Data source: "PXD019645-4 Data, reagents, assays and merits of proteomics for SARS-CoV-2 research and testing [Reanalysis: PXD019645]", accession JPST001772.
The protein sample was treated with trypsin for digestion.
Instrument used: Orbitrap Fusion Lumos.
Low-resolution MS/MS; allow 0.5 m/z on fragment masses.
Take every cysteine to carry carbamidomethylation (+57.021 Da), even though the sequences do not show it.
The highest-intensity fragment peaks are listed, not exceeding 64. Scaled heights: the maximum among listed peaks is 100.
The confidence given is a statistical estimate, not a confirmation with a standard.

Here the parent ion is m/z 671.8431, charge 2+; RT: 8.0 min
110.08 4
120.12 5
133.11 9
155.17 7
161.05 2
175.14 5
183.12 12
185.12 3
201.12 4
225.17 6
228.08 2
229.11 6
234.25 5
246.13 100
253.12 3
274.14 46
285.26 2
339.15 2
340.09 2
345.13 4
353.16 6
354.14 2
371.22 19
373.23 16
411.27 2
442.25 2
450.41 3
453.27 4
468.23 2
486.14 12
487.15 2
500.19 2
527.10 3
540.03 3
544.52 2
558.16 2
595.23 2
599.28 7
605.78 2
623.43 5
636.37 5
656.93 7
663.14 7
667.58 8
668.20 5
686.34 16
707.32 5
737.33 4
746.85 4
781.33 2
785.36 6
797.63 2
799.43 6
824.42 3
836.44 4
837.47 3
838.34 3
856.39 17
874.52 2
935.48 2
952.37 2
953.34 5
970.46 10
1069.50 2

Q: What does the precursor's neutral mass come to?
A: With 1.00728 as the proton mass, (m/z − 1.00728) × 2 = 1341.672 Da.

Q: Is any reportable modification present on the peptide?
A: Nope.

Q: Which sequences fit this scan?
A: CLVNGLSLDHSK, 0.99

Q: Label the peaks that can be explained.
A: 110.08 -> immonium H | 133.11 -> a1 | 234.25 -> y2 | 246.13 -> a2 | 274.14 -> b2 | 345.13 -> a3 | 353.16 -> y3-H2O | 371.22 -> y3 | 373.23 -> b3 | 468.23 -> y4-H2O | 486.14 -> y4 | 599.28 -> y5 | 686.34 -> y6 | 781.33 -> y7-H2O | 799.43 -> y7 | 856.39 -> y8 | 952.37 -> y9-H2O | 970.46 -> y9 | 1069.50 -> y10

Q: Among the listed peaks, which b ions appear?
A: b2 and b3.

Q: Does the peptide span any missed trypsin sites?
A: Zero.

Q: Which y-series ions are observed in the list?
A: y2, y3, y4, y5, y6, y7, y8, y9 and y10.